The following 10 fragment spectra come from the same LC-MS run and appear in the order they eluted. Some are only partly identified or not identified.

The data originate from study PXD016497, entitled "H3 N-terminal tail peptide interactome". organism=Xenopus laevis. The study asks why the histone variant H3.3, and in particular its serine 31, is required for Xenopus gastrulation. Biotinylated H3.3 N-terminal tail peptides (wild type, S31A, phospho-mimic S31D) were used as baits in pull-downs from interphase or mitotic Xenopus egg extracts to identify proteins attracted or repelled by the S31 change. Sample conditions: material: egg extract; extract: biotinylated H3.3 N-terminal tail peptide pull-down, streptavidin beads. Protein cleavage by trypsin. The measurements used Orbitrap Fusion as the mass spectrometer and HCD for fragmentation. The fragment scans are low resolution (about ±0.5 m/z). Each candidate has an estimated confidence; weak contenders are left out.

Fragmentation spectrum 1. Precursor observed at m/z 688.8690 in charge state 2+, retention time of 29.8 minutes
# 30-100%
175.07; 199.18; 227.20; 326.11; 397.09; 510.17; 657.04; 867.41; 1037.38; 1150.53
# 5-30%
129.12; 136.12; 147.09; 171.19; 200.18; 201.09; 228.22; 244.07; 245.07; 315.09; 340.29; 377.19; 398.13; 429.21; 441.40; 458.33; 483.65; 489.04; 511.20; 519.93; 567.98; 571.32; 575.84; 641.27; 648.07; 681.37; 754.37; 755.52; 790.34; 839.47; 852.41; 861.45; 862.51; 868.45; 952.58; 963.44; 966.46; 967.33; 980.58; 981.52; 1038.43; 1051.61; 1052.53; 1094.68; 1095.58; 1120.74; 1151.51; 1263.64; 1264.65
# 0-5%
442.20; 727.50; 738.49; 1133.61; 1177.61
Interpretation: ILIANRGEIAC(+47.98)R
Probability correct: 0.90
Theoretical neutral mass: 1375.7242 Da
Precursor error: -0.5 ppm
Explained intensity: 72%
Bonds covered: 11 of 11
Precursor neutral mass: 1375.723 Da
Explained peaks: 175.07 (y1), 199.18 (a2), 227.20 (b2), 326.11 (y2), 340.29 (b3), 397.09 (y3), 398.13 (y3 iso1), 483.65 (y8++), 510.17 (y4), 511.20 (y4 iso1), 575.84 (y10++), 681.37 (b6), 738.49 (b7), 839.47 (a8), 852.41 (y7), 867.41 (b8), 868.45 (b8 iso1), 952.58 (a9), 963.44 (b9-NH3), 966.46 (y8), 967.33 (y8 iso1), 980.58 (b9), 981.52 (b9 iso1), 1037.38 (y9), 1038.43 (y9 iso1), 1051.61 (b10), 1052.53 (b10 iso1), 1133.61 (y10-NH3), 1150.53 (y10), 1151.51 (y10 iso1), 1263.64 (y11), 1264.65 (y11 iso1)

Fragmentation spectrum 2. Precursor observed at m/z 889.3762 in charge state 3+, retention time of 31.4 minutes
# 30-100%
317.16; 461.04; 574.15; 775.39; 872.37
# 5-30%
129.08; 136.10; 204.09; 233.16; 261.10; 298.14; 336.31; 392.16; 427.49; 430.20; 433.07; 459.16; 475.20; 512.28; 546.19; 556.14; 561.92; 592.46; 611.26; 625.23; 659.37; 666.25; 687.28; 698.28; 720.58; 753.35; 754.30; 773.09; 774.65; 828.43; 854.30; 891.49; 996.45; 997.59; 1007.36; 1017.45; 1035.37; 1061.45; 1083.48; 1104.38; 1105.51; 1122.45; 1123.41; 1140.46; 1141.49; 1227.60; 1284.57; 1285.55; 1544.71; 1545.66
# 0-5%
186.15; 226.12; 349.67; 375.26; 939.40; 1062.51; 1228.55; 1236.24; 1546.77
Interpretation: HGSGSGQSSSYSPYGSGSGWSSSRGPY
Probability correct: 0.99
Theoretical neutral mass: 2665.1065 Da
Precursor error: +0.1 ppm
Explained intensity: 35%
Bonds covered: 14 of 26
Precursor neutral mass: 2665.107 Da
Peptide ends: one end was not made by the enzyme
Explained peaks: 136.10 (imm. Y), 261.10 (y2-H2O), 336.31 (y3), 349.67 (b8++), 475.20 (y4-NH3), 611.26 (b7), 666.25 (y6), 698.28 (b8), 720.58 (b15++), 753.35 (y7), 754.30 (y7 iso1), 773.09 (y15++), 854.30 (b10-H2O), 872.37 (b10), 939.40 (y8), 996.45 (y9), 1007.36 (a11), 1017.45 (b11-H2O), 1035.37 (b11), 1083.48 (y10), 1104.38 (b12-H2O), 1122.45 (b12), 1123.41 (b12 iso1), 1140.46 (y11), 1284.57 (y13), 1544.71 (y15), 1545.66 (y15 iso1)

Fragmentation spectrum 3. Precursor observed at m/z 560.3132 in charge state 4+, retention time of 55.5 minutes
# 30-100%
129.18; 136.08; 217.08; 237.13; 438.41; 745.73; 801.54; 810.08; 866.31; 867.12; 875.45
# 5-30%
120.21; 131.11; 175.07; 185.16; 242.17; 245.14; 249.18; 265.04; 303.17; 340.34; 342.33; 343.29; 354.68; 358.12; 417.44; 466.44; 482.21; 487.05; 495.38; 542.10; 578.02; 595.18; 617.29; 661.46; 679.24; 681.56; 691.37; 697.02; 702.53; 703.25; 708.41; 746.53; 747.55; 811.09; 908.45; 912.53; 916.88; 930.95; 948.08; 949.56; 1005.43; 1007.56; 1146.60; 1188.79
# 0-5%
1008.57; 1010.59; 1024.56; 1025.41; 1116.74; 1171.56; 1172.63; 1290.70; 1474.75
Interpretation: IQTYLQSTRPIIDLYEKR selected as M+1
Probability correct: 0.99
Theoretical neutral mass: 2236.2216 Da
Explained intensity: 37%
Bonds covered: 12 of 17
Precursor neutral mass: 2237.224 Da (M+1 peak)
Explained peaks: 136.08 (imm. Y), 175.07 (y1), 217.08 (y3++), 242.17 (b2), 303.17 (y2), 343.29 (b3), 354.68 (y5++), 595.18 (y4 or b10++), 691.37 (y5-NH3), 702.53 (y11++), 708.41 (y5), 745.73 (y12++), 810.08 (y13++), 866.31 (y14++), 948.08 (y15++), 1146.60 (y9), 1171.56 (b10-NH3), 1188.79 (b10)

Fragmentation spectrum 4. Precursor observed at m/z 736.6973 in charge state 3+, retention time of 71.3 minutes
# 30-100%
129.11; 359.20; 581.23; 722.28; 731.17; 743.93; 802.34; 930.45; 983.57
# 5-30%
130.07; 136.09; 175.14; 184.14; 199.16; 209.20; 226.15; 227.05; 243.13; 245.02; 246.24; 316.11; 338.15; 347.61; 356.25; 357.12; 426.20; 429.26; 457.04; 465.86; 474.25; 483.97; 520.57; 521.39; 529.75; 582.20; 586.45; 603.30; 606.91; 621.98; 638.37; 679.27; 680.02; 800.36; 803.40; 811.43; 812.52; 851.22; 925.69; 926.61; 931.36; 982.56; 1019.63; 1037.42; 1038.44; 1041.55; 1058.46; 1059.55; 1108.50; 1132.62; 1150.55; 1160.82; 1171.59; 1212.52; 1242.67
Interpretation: NKLNDLEDALQQAKEDLAR, carrying an aluminium ion in place of three protons (+23.958 Da) at an undetermined site
Probability correct: 0.90
Precursor neutral mass: 2207.070 Da
Explained peaks: 175.14 (y1), 226.15 (b2-NH3), 243.13 (b2), 338.15 (b3-H2O), 356.25 (b3), 359.20 (y3), 426.20 (b7++), 465.86 (y8++), 474.25 (y4), 529.75 (y9++), 581.23 (a5), 586.45 (y10++), 603.30 (y5), 621.98 (y11++), 679.27 (y12++), 722.28 (b6), 743.93 (y13++), 800.36 (y14++), 802.34 (y7), 851.22 (b7), 925.69 (b16++), 930.45 (y8), 931.36 (y8 iso1), 983.57 (y17++), 1037.42 (b9), 1038.44 (b9 iso1), 1058.46 (y9), 1059.55 (y9 iso1), 1150.55 (b10), 1171.59 (y10), 1242.67 (y11)

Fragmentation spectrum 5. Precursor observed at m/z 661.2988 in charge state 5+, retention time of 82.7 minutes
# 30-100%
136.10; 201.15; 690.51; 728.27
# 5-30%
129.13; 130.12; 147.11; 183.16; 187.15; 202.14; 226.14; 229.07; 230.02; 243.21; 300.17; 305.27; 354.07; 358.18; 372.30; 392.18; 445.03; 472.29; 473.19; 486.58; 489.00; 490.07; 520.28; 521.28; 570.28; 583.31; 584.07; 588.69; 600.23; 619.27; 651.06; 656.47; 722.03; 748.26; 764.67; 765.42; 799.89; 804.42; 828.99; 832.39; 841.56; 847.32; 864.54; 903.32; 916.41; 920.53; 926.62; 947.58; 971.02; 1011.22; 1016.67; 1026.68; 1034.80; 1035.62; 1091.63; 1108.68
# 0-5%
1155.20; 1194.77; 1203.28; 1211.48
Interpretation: DIENQYETQITQIEHEVSSSGQEVQSSAK plus a calcium ion in place of two protons (+37.947 Da), site not determined
Probability correct: 0.90
Precursor neutral mass: 3301.458 Da
Explained peaks: 129.13 (y1-H2O), 136.10 (imm. Y), 147.11 (y1), 201.15 (a2), 229.07 (b2), 305.27 (y3), 358.18 (b3), 392.18 (y4), 472.29 (b4), 520.28 (y5), 583.31 (b5-NH3), 600.23 (b5), 619.27 (y6), 690.51 (y19+++), 728.27 (y20+++), 804.42 (y22+++), 920.53 (y17++), 1034.80 (y19++), 1091.63 (y20++)

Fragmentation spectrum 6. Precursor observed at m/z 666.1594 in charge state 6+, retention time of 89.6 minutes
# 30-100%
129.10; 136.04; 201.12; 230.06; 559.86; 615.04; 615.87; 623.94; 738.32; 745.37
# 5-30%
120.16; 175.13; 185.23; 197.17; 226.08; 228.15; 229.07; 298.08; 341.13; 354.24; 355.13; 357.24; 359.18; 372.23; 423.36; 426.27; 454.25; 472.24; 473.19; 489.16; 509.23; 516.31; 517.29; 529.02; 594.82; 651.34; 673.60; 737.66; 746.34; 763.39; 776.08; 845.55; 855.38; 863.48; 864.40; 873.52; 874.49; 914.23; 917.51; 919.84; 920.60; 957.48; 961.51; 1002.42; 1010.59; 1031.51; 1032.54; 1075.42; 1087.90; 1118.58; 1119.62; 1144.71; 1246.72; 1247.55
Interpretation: DIENQYETQITQIEHEVSSSGQEVQSSAKEVTQLR selected as M+1
Probability correct: 0.95
Theoretical neutral mass: 3989.9090 Da
Explained intensity: 49%
Bonds covered: 16 of 34
Precursor neutral mass: 3990.913 Da (M+1 peak)
Explained peaks: 136.04 (imm. Y), 175.13 (y1), 201.12 (a2), 229.07 (b2), 454.25 (b4-H2O), 472.24 (b4), 516.31 (y9++), 517.29 (y4), 559.86 (y10++), 623.94 (y11++), 673.60 (y12++), 738.32 (y13++), 745.37 (y6), 763.39 (b6), 873.52 (y7), 917.51 (y17++), 919.84 (y25+++), 1010.59 (y19++), 1031.51 (y9), 1032.54 (y9 iso1), 1075.42 (y20++), 1118.58 (y10), 1119.62 (y10 iso1), 1246.72 (y11), 1247.55 (y11 iso1)

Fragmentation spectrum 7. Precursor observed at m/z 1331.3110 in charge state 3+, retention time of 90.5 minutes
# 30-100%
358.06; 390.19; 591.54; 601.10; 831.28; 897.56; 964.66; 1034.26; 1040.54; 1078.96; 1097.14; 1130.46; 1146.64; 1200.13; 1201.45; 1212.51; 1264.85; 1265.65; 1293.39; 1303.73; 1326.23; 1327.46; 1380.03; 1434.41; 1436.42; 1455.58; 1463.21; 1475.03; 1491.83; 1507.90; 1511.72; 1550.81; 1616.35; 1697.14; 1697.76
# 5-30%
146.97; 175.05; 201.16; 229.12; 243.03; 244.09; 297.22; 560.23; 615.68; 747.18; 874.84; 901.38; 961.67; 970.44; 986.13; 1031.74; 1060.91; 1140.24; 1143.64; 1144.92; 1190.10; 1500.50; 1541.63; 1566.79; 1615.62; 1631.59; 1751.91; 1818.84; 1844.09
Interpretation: DIENQYETQITQIEHEVSSSGQ(+0.98)EVQSSAKEVTQLR
Probability correct: 0.30
Other contenders: DIENQYETQITQIEHEVSSSGQEVQSSAKEVTQ(+0.98)LR 0.25; DIENQYETQITQIEHEVSSSGQEVQ(+0.98)SSAKEVTQLR 0.20; DIENQYETQITQ(+0.98)IEHEVSSSGQEVQSSAKEVTQLR 0.05
The doubt is over which residue is modified.
Precursor neutral mass: 3990.911 Da
Explained peaks (top candidate): 175.05 (y1), 201.16 (a2), 229.12 (b2), 358.06 (b3), 560.23 (y10++), 874.84 (y16++), 961.67 (y18++), 1031.74 (y9), 1034.26 (y28+++), 1212.51 (y32+++), 1264.85 (y23++), 1293.39 (y34+++), 1380.03 (y25++), 1436.42 (y26++), 1475.03 (y13), 1500.50 (y27++), 1550.81 (y28++), 1615.62 (y29++ or b29-H2O++), 1697.14 (y30++), 1751.91 (y31-H2O++), 1844.09 (b33-H2O++)

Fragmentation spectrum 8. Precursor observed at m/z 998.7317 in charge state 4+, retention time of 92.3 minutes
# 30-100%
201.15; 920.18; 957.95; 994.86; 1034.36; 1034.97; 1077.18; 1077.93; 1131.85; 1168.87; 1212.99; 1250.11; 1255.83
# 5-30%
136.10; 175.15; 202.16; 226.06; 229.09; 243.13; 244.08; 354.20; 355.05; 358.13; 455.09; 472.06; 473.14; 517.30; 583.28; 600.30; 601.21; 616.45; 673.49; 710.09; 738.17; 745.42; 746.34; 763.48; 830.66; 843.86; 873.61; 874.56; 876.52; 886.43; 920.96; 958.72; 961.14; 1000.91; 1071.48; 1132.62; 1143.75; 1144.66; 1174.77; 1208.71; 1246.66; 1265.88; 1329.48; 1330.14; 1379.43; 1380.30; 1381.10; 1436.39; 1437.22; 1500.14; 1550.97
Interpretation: DIENQYETQITQIEHEVSSSGQ(+0.98)EVQSSAKEVTQLR
Probability correct: 0.45
Other contenders: DIENQYETQITQ(+0.98)IEHEVSSSGQEVQSSAKEVTQLR 0.20; DIENQYETQ(+0.98)ITQIEHEVSSSGQEVQSSAKEVTQLR 0.10
The doubt is over which residue is modified.
Precursor neutral mass: 3990.898 Da
Explained peaks (top candidate): 136.10 (imm. Y), 175.15 (y1), 201.15 (a2), 229.09 (b2), 358.13 (b3), 455.09 (b4-NH3), 472.06 (b4), 517.30 (y4), 583.28 (b5-NH3), 600.30 (b5), 616.45 (y5), 673.49 (y12++), 738.17 (y13++), 745.42 (y6), 763.48 (b6), 843.86 (y23+++), 873.61 (y7), 874.56 (y16++), 886.43 (y24+++), 920.18 (y25+++), 957.95 (y26+++), 1000.91 (y27+++), 1034.36 (y28+++), 1131.85 (y30+++), 1208.71 (y22++), 1246.66 (y11), 1329.48 (y24++), 1436.39 (y26++), 1500.14 (y27++), 1550.97 (y28++)

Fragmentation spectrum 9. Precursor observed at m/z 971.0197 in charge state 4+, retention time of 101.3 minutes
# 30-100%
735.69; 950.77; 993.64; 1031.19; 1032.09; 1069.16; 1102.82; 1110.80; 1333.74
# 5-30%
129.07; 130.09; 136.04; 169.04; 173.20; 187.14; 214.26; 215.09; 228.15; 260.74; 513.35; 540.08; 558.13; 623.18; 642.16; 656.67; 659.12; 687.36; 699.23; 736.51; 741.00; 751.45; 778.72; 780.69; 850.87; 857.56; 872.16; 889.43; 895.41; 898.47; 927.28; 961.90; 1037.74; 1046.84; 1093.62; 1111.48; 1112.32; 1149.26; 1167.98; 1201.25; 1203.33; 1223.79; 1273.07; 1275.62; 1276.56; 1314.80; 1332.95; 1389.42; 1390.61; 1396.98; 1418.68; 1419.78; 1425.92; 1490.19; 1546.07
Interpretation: EGSGSGTTLLEALDCILPPSRPTDKPLRLPLQDVYK selected as M+1
Probability correct: 0.90
Theoretical neutral mass: 3879.0452 Da
Explained intensity: 37%
Bonds covered: 11 of 35
Precursor neutral mass: 3880.050 Da (M+1 peak)
Explained peaks: 129.07 (y1-H2O), 136.04 (imm. Y), 169.04 (b2-H2O), 187.14 (b2), 558.13 (b7-H2O), 735.69 (y12++), 741.00 (y19+++), 778.72 (y20+++), 850.87 (y22+++), 993.64 (y26+++), 1031.19 (y27+++), 1110.80 (y19++), 1203.33 (y33+++), 1223.79 (y21++), 1275.62 (y22++), 1332.95 (y23++), 1389.42 (y24++), 1546.07 (y27++)

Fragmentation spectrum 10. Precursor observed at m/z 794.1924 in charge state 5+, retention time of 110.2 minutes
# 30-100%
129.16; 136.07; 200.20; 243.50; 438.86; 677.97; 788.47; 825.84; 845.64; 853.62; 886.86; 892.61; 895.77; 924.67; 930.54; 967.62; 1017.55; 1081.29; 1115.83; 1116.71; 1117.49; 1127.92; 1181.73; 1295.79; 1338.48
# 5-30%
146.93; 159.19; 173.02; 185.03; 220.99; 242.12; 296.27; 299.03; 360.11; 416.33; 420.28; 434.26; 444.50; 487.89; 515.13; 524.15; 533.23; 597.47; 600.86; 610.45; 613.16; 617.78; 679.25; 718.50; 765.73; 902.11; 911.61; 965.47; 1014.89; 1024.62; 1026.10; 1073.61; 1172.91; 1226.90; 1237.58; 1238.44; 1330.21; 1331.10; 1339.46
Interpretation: YGAQLGQIQSMISNLEAQLVDLRSDMERQNHEYK selected as M+2
Probability correct: 0.75
Other contenders: YGAQLGQIQSMISNLEAQLVDLRSDMERQN(+0.98)HEYK selected as M+1 0.10
Deamidation and a 13C precursor both add about 1 Da.
Precursor neutral mass: 3965.926 Da (M+2 peak)
Explained peaks (top candidate): 129.16 (y1-H2O), 136.07 (imm. Y), 220.99 (b2), 416.33 (b8++), 420.28 (b4), 487.89 (y7++), 533.23 (b5), 617.78 (y9++), 718.50 (b7), 825.84 (y20+++), 853.62 (y13++), 892.61 (y22+++), 930.54 (y23+++), 1081.29 (y17++), 1237.58 (y20++), 1338.48 (y22++)